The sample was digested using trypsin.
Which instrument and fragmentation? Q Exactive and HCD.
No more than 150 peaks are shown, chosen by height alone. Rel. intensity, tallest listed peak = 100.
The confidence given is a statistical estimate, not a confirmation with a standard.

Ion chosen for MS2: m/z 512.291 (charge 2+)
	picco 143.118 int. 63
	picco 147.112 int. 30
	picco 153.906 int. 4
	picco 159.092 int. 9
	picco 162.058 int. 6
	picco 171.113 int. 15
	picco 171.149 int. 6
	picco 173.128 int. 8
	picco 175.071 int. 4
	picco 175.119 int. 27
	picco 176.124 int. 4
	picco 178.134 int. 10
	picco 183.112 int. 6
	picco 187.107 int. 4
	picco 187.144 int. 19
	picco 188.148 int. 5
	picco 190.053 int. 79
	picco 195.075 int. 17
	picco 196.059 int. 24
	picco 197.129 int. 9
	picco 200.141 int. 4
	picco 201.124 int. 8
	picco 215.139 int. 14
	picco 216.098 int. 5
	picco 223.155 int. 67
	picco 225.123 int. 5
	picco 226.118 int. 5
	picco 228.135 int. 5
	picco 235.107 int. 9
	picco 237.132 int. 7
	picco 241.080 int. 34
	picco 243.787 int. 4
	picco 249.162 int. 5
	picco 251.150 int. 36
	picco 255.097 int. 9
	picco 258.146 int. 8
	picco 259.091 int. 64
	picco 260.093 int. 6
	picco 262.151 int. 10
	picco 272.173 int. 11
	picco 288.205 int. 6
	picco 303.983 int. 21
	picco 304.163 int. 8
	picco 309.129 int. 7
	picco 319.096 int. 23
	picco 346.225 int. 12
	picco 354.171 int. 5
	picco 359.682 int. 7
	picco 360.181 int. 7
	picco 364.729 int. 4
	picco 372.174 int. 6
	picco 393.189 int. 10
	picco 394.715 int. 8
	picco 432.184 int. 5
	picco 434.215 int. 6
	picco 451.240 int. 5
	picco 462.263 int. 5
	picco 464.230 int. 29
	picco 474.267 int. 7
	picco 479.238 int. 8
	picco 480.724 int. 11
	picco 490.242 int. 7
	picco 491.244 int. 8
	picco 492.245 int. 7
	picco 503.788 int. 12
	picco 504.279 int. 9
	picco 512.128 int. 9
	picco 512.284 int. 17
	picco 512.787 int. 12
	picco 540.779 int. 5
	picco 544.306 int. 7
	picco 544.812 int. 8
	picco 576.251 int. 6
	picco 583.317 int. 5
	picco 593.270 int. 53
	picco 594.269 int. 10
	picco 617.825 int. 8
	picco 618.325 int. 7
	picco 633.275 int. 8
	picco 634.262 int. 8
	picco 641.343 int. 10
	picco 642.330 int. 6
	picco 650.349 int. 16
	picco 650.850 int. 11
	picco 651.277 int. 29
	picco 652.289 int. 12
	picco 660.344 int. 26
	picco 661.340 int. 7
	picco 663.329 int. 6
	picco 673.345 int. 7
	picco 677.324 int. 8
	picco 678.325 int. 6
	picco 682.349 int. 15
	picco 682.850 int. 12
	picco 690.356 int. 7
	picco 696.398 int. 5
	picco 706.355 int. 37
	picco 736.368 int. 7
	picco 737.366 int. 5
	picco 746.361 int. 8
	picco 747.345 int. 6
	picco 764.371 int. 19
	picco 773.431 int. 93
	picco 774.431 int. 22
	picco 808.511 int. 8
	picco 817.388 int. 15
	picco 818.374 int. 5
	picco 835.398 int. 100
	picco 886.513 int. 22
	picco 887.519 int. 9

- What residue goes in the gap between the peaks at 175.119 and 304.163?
  The gap is 129.044, which matches glutamate (E), residue mass 129.043.

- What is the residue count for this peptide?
  8 residues in total.

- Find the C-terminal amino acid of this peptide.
  R, arginine.

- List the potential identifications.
  HIIWAVER
Conf.: firm, 99%

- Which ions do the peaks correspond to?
  159.09 = immonium W | 175.12 = y(1) | 176.12 = y(1) iso1 | 223.16 = a(2) | 251.15 = b(2) | 304.16 = y(2) | 346.23 = b(3)-H2O | 474.27 = y(4) | 642.33 = y(5)-H2O | 660.34 = y(5) | 773.43 = y(6) | 774.43 = y(6) iso1 | 886.51 = y(7) | 887.52 = y(7) iso1